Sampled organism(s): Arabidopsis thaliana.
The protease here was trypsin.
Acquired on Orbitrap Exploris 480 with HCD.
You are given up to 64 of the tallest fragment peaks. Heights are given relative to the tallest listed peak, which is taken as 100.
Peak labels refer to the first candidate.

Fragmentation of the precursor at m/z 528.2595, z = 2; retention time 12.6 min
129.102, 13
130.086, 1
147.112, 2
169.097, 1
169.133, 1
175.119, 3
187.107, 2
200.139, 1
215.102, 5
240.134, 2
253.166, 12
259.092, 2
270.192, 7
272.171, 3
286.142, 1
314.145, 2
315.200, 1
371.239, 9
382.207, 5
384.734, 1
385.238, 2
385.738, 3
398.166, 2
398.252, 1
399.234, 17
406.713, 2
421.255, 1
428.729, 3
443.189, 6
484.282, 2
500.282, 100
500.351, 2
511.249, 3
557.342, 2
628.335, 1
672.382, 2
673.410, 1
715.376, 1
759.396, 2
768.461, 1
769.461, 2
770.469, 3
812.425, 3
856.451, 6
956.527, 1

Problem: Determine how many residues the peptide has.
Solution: Peptide length = 9 residues.

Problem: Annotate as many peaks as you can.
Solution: y1 +R at 175.119 | y2 +P at 272.171 | y4 +VE at 500.282 | y5 +Q at 628.335 | y6 +S at 715.376 | y7 +P at 812.425 | y7 2+ at 406.713

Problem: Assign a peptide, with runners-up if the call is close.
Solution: ENPSQVEPR
Reliability: 98%
Lower-ranked matches: nothing close